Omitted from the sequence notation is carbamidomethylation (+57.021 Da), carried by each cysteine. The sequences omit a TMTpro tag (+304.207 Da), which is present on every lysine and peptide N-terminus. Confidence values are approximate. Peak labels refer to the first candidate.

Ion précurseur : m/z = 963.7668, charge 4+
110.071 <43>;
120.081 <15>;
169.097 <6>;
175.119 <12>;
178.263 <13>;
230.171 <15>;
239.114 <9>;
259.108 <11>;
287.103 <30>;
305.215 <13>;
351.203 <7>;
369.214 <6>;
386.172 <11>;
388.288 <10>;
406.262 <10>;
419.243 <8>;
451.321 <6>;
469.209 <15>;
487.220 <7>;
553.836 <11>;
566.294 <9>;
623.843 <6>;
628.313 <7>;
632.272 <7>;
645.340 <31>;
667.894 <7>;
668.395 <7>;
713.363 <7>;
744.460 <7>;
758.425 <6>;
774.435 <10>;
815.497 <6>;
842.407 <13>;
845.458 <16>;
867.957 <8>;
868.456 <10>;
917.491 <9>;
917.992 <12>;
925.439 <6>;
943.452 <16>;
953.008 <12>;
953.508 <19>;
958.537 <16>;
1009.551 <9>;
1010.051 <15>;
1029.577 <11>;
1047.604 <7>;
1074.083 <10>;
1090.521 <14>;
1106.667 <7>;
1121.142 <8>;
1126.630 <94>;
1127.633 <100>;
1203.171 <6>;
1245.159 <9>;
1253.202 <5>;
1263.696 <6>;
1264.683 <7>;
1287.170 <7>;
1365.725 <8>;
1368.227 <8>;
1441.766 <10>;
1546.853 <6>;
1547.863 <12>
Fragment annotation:
y1 +R 175.119
y3 +LM 419.243
y5 +PE 645.340
y6 +I 758.425
y7 +S 845.458
y8 +L 958.537
y9 +A 1029.577
y10 +P 1126.630
y11 +H 1263.696
b1 +T 406.262
b2 +C 566.294
b3 +F 713.363
b4 +E 842.407
b5 +T 943.452
b6 +F 1090.521
b9(2+) +PDK 867.957
b10(2+) +V 917.491
b11(2+) +A 953.008
b12(2+) +I 1009.551
y5-NH3 628.313
b5-H2O 925.439
int(PA) 169.097
int(TH) 239.114
int(PALS) 369.214
int(PDKV) 744.460
int(PDKVA) 815.497
imm H 110.071
imm F 120.081
cleaved tag 305.215
b9(2+) 13C 868.456
b10(2+) 13C 917.992
b11(2+) 13C 953.508
b12(2+) 13C 1010.051
y10 13C 1127.633
Top hit: TCFETFPDKVAIQLNDTHPALSIPELMR
Match confidence: confident
Other candidates: none found
PTMs: only the fixed ones; Precursor mass error: +3.5 ppm; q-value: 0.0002; Protein: Glycogen phosphorylase, brain form (Pygb, Q8CI94); Protein's organism: Mus musculus; Residues the ladder does not order: P7-K9, Q13-T17, P24-E25, L26-M27

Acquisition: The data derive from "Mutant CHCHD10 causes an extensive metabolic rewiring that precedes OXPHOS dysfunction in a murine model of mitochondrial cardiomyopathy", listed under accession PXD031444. Species: Mus musculus. enzyme=trypsin. The instrument was Orbitrap Fusion Lumos, and the fragmentation method was HCD.